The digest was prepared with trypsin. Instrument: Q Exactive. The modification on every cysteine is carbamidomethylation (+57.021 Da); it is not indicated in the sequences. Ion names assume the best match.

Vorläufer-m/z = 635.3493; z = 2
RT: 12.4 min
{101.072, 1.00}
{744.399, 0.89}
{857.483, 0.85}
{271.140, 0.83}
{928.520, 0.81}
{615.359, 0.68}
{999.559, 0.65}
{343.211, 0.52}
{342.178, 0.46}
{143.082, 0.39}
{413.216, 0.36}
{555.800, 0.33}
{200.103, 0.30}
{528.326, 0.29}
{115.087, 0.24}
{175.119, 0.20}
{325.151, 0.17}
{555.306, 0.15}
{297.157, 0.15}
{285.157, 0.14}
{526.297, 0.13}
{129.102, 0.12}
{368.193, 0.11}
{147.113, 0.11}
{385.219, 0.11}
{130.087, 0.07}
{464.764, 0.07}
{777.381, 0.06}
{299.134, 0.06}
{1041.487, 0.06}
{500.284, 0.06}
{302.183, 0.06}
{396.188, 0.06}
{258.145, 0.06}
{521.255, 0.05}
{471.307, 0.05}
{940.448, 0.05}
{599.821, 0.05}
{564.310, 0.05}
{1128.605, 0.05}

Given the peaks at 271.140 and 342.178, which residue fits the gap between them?
The separation is 71.038, consistent with alanine (A) at residue mass 71.037.

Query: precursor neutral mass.
Neutral mass: 1268.684 Da; formula: (m/z − 1.00728) × 2.

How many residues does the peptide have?
Its length is 13 residues.

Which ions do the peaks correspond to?
175.119 [y1], 343.211 [y3], 471.307 [y4], 528.326 [y5], 615.359 [y6], 744.399 [y7], 857.483 [y8], 928.520 [y9], 464.764 [y9 2+], 999.559 [y10], 500.284 [y10 2+], 564.310 [y11 2+], 143.082 [b2], 271.140 [b3], 342.178 [b4], 413.216 [b5], 526.297 [b6], 555.306 [y11-H2O 2+], 555.800 [y11-NH3 2+], 325.151 [b4-NH3], 396.188 [b5-NH3], 115.087 [a2], 385.219 [a5], 200.103 [int AQ], 101.072 [imm. Q]

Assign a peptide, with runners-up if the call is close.
AAQAALESGKPAR (prob. 99%)

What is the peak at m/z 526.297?
m/z 526.297 is assigned as b6, that is, the first 6 residues (AAQAAL), charge 1+.

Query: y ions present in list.
y1, y3, y4, y5, y6, y7, y8, y9, y10 and y11.

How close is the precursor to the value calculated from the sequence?
Theory gives m/z 635.3491; the error is then +0.3 ppm.